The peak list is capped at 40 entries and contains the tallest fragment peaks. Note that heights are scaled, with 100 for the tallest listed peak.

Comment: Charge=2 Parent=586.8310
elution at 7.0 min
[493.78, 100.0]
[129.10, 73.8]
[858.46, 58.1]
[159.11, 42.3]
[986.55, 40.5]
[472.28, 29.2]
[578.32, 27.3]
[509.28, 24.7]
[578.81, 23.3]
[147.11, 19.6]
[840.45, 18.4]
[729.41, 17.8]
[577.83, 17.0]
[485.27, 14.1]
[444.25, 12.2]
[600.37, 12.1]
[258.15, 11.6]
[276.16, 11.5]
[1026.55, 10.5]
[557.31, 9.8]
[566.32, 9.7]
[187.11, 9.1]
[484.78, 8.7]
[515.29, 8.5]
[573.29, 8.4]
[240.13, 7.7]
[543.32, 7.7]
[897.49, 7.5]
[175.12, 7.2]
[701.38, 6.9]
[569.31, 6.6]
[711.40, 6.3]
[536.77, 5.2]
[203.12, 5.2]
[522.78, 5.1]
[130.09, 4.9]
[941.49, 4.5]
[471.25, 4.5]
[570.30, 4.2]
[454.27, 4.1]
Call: SVKEEKPVEK [99%]
Modifications: none; Molecular formula: C51H89N13O18; Calculated monoisotopic mass: 1171.6449 Da; Mass error: +2.2 ppm; Share of listed intensity explained: 81%; Source protein: Replication protein A (rpa, Q6LYF9); Residues: 267-276; Taxon: Methanococcus maripaludis; Observed mass: 1171.647 Da; Stretches of unproven order: P7-V8
Peak identities: 147.11 = y1, 276.16 = y2, 472.28 = y4, 600.37 = y5, 729.41 = y6, 858.46 = y7, 986.55 = y8, 493.78 = y8^2, 543.32 = y9^2, 187.11 = b2, 444.25 = b4, 573.29 = b5, 701.38 = b6, 1026.55 = b9, 129.10 = y1-H2O, 130.09 = y1-NH3, 258.15 = y2-H2O, 454.27 = y4-H2O, 711.40 = y6-H2O, 840.45 = y7-H2O, 484.78 = y8-H2O^2, 485.27 = y8-NH3^2, 159.11 = a2, 577.83 = p-H2O^2, 578.32 = p-NH3^2

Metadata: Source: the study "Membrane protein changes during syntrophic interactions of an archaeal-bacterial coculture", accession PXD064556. Organisms in this study: Nitratidesulfovibrio vulgaris str. Hildenborough and Methanococcus maripaludis S2. Conditions of this sample: treatment: monoculture; material: whole cells; medium: CCMA medium, anaerobic, 37 °C; time: stationary phase. Digestion enzyme: trypsin. Acquisition: HCD on Orbitrap Exploris 480.